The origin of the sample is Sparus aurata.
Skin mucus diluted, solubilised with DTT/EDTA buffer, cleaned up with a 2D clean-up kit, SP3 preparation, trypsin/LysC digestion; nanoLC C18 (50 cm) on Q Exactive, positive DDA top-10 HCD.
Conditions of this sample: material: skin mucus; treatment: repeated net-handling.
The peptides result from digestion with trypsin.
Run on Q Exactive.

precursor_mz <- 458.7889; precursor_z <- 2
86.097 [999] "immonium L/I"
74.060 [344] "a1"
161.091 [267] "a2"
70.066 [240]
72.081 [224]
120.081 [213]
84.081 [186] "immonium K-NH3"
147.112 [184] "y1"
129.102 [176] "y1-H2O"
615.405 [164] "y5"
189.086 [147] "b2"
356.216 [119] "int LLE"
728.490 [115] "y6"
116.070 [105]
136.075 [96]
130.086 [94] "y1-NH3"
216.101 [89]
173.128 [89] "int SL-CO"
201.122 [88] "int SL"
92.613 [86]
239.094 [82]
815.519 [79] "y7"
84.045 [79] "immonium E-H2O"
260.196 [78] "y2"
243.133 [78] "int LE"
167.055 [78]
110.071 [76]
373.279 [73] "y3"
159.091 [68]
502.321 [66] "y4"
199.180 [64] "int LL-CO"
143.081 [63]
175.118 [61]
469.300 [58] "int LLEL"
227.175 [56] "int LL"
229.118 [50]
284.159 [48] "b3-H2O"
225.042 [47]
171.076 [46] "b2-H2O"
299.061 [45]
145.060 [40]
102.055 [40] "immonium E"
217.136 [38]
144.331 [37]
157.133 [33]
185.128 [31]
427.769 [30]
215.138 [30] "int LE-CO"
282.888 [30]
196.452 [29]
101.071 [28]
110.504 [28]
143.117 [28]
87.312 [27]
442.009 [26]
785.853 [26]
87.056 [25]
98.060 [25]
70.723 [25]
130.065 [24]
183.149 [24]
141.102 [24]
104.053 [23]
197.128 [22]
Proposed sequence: TSLLELLK
Match probability: 99%
Chemical formula: C42H77N9O13
Theoretical neutral mass: 915.5641 Da
Share of listed intensity explained: 63%
Measured neutral mass: 915.563 Da
Order taken from the database: none